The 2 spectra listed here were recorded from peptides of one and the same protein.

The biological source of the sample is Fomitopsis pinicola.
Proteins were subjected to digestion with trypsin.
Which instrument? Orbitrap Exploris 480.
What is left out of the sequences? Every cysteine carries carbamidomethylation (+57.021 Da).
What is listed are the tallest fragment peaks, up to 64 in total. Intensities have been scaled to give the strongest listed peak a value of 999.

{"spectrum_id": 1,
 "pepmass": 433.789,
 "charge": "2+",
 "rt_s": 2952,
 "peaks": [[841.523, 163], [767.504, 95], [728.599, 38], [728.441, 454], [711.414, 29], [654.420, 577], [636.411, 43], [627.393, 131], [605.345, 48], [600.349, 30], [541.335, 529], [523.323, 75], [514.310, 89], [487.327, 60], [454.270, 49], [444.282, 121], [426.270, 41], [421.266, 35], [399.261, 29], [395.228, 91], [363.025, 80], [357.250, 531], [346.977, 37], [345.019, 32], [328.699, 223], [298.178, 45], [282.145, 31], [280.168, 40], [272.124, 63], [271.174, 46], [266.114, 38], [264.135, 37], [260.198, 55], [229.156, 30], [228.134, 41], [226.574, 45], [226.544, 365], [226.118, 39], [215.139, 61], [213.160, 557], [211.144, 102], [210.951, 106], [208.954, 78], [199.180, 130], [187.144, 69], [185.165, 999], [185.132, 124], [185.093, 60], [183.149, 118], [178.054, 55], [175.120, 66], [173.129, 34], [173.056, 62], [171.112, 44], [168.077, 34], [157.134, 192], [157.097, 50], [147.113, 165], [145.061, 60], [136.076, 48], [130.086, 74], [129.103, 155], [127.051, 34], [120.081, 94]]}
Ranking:
1) VILPSPIK, probability 99%
Assignments: 185.17 a2, 654.42 y6, 213.16 b2, 357.25 y3, 541.34 y5, 147.11 y1, 129.10 y1-H2O, 444.28 y4, 183.15 int LP-CO, 211.14 int LP, 767.50 y7, 395.23 int LPSP, 523.32 y5-H2O, 130.09 y1-NH3, 185.09 int PS, 260.20 y2, 157.10 int PS-CO, 271.17 y5 2+, 298.18 int LPS, 636.41 y6-H2O, 426.27 y4-H2O, 280.17 int LPS-H2O, 264.14 int PSP-H2O, 282.15 int PSP

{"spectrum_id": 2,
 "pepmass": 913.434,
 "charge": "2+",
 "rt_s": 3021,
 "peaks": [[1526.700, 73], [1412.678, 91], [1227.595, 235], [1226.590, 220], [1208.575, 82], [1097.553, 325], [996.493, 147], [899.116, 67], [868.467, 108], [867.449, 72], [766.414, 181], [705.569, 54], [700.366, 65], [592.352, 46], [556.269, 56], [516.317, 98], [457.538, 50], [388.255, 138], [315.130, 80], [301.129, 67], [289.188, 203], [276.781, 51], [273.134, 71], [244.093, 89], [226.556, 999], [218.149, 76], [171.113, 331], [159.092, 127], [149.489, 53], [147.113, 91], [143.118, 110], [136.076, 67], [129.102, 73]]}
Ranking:
1) VAENWETETSYQVAAK, probability 99%
Assignments: 171.11 b2, 1097.55 y10, 1227.60 y11 iso1, 1226.59 y11, 289.19 y3, 766.41 y7, 996.49 y9, 388.26 y4, 159.09 Imm-W, 143.12 a2, 516.32 y5, 147.11 y1, 1412.68 y12, 244.09 int EN, 1208.58 y11-H2O, 315.13 int AEN, 218.15 y2, 1526.70 y13, 129.10 y1-H2O, 867.45 y8, 273.13 int NW-CO, 136.08 Imm-Y, 301.13 int NW

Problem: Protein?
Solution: NAD-binding protein (FOMPIDRAFT_1041084, S8FUM8, Fomitopsis schrenkii).

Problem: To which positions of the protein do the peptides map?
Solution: VAENWETETSYQVAAK (141-156), VILPSPIK (212-219).

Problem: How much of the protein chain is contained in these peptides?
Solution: The sequence coverage is 24 of 378 residues, equal to 6%.